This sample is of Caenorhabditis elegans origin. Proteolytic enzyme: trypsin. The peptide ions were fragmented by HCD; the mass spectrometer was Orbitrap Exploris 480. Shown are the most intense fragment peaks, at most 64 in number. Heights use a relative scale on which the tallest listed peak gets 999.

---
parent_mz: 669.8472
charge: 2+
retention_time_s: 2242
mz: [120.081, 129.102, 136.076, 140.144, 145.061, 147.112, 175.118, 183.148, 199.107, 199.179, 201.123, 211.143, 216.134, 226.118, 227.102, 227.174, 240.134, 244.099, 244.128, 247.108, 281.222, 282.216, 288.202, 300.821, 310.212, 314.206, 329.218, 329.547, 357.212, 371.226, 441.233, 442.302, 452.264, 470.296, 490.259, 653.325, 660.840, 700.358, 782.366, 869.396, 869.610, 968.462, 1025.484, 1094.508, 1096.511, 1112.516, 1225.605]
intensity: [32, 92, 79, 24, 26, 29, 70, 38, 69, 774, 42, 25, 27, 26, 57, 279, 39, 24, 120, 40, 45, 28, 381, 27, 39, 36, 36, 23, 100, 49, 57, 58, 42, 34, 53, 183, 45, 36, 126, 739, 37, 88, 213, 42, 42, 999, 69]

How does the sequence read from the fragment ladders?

At charge 2+, a precursor m/z of 669.8472 gives a neutral mass of 1337.680 Da.

y ions: C-terminus first, starting mass water plus a proton (19.018):
y1 175.118: +156.100 = R
y2 288.202: +113.084 = L/I
y4 490.259: +202.057 = perhaps D + S (order unknown)
y5 653.325: +163.066 = Y
y6 782.366: +129.041 = E
y7 869.396: +87.030 = S
y8 968.462: +99.066 = V
y9 1025.484: +57.022 = G
y10 1112.516: +87.032 = S
y11 1225.605: +113.089 = L/I
Last y ion to MH+: 113.08 = L/I

The b-ion series, read from the N-terminus, with a start of 1.007 (one proton):
b2 227.174: +226.167 = maybe L/I + L/I
b3 314.206: +87.032 = S
b4 371.226: +57.020 = G
b5 470.296: +99.070 = V

That gives LLSGVSEY[202.057 Da]LR; these steps do not settle the rest. Mass does not tell L from I, so L stands for either.

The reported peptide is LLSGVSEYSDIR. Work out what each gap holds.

SD weighs 202.059, for the gap of 202.057.
Total: 1337.683 Da calculated, 1337.680 Da from the precursor.

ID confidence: 99%
Identified fragments:
imm Y 136.076
int. SG 145.061
y1+ 175.118
a2+ 199.179
int. LS 201.123
int. SGV-H2O 226.118
b2+ 227.174
int. SGV 244.128
y2+ 288.202
b3+ 314.206
int. LSGV 357.212
b4+ 371.226
a5+ 442.302
b5+ 470.296
y4+ 490.259
y5+ 653.325
precursor-H2O++ 660.840
y6+ 782.366
y7+ 869.396
y8+ 968.462
y9+ 1025.484
y10-H2O+ 1094.508
y10+ 1112.516
y11+ 1225.605